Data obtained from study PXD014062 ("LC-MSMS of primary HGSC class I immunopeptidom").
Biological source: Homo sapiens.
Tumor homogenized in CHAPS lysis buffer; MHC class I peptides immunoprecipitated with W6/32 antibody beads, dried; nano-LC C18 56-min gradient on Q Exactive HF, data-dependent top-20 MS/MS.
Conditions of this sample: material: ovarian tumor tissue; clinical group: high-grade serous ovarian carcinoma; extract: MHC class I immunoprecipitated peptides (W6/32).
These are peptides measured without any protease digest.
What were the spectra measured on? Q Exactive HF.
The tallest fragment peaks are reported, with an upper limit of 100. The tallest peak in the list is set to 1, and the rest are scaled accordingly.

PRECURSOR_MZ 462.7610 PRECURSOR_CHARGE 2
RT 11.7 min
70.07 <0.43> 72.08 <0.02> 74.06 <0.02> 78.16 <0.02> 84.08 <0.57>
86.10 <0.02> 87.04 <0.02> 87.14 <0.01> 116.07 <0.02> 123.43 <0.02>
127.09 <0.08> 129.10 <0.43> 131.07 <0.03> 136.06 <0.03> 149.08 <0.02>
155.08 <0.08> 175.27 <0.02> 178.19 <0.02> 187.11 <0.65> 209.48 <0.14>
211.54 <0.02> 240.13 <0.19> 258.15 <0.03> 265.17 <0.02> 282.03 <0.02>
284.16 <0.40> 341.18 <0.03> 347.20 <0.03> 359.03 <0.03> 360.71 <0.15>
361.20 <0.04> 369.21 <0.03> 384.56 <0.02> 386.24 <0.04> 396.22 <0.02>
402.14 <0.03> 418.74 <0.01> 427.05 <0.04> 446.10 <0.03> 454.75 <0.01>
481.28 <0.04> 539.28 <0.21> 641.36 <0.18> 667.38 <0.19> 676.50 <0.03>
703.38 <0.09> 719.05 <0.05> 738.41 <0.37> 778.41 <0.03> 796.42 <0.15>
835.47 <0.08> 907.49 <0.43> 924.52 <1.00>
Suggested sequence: KEKPTGPPA
ID confidence: 0.99
Modifications: none
Monoisotopic mass: 923.5076 Da
Share of listed intensity explained: 74%
Backbone bonds with an ion: 7 of 8
Protein match: Allograft inflammatory factor 1 (AIF1, P55008)
Protein's organism: Homo sapiens
Measured neutral mass: 923.507 Da
Residues the ladder does not order: P4-T5
Annotated peaks: 70.07 is imm. P, 74.06 is imm. T, 84.08 is imm. K-NH3, 127.09 is internal GP-CO, 155.08 is internal GP, 187.11 is y(2), 240.13 is b(2)-H2O, 258.15 is b(2), 284.16 is y(3), 341.18 is y(4), 360.71 is b(7)-H2O(2+), 361.20 is b(7)-NH3(2+), 369.21 is b(3)-NH3, 386.24 is b(3), 539.28 is y(6), 641.36 is b(6), 667.38 is y(7), 738.41 is b(7), 778.41 is y(8)-H2O, 796.42 is y(8), 835.47 is b(8), 924.52 is precursor